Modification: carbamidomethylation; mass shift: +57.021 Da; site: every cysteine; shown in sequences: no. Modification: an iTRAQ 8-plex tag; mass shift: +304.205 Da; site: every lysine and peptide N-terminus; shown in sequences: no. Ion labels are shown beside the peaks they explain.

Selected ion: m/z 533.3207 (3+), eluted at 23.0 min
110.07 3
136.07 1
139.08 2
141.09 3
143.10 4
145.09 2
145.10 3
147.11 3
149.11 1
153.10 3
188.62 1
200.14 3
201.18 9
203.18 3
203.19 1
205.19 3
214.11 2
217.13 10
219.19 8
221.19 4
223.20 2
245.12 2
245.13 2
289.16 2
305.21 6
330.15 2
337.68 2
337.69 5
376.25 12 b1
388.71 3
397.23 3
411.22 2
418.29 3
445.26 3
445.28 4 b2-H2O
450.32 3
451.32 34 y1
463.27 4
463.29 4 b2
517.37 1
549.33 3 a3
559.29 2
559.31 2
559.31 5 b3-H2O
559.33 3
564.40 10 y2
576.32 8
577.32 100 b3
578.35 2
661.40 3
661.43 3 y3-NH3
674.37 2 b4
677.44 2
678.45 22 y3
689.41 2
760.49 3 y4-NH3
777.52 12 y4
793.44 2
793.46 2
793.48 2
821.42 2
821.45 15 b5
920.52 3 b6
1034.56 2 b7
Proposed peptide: ASNPFVNLK
How sure: 0.99
Other possibilities: none close
Formula: C59[13C]14H120N18[15N]2O19
Monoisotopic mass: 1596.9449 Da
Mass error: -2.9 ppm
Backbone bonds with an ion: 8 of 8
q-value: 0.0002
From protein: UDP-arabinopyranose mutase (Ahy_A05g024137, A0A445D5H5)
Protein's organism: Arachis hypogaea
Order not fixed by the main ion series: none

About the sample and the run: The origin of the sample is Arachis hypogaea. Peptides were generated by digestion with trypsin. The mass spectrometer was TripleTOF 5600.